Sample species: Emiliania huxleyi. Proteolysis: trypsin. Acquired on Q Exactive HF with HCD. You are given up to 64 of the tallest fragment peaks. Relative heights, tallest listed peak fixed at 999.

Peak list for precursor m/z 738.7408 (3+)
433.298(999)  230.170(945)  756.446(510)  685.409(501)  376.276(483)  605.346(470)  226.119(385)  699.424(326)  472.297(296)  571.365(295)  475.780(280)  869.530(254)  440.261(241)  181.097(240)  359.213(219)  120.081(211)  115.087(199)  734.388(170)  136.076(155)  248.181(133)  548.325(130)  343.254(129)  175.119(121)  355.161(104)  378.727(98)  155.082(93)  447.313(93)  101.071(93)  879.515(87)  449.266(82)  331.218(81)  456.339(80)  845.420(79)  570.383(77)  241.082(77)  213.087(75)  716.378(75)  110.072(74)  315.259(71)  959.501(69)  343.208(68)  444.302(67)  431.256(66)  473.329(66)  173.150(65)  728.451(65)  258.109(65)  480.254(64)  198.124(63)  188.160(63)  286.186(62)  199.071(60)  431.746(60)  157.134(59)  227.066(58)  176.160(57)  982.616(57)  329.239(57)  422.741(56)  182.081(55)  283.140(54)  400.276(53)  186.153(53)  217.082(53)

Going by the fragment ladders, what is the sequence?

The precursor sits at m/z 738.7408 with charge 3+, so the neutral mass is 2213.201 Da.

y series (read from the C-terminus; start 19.018, water plus a proton):
y1 376.276: +357.258 = K(+229.16)
y2 433.298: +57.022 = G
y3 548.325: +115.027 = D
y4 605.346: +57.021 = G
y5 734.388: +129.042 = E
y7 959.501: +225.113 = a gap consistent with P + Q
Between the last y ion and the whole peptide (MH+): 1254.71 = a gap (residues unknown)

b ladder (N-terminus first), start = proton (1.007):
b1 359.213: +358.206 = E with the terminal +229.16
b2 472.297: +113.084 = L/I
b3 571.365: +99.068 = V
b4 685.409: +114.044 = N
b5 756.446: +71.037 = A
b6 869.530: +113.084 = L/I
b7 982.616: +113.086 = L/I

From b 982.616, y 959.501 and the neutral mass: 273.10 = a gap consistent with C(+57.02) + L/I, or S + W

From these steps alone: (tmt)-ELVNALL[273.10][225.113]EGDGK(tmt). I and L are not distinguished.

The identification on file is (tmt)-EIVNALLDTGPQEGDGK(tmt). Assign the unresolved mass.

273.10: DTG, 273.096 by calculation
225.113: PQ, 225.111 by calculation
The peptide's calculated mass is 2213.195 Da.

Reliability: 99%
Identified fragments: 433.298: y2; 230.170: whole tag; 756.446: b5; 685.409: b4; 376.276: y1; 605.346: y4; 226.119: PQ internal; 472.297: b2; 571.365: b3; 869.530: b6; 359.213: b1; 734.388: y5; 548.325: y3; 355.161: PQE internal; 155.082: GP internal; 101.071: imm Q; 331.218: a1; 845.420: y6-NH3; 716.378: y5-H2O; 959.501: y7; 444.302: a2; 728.451: a5; 258.109: QE internal; 480.254: y7++; 198.124: PQ-CO internal; 199.071: DT-H2O internal; 982.616: b7; 283.140: GPQ internal; 217.082: DT internal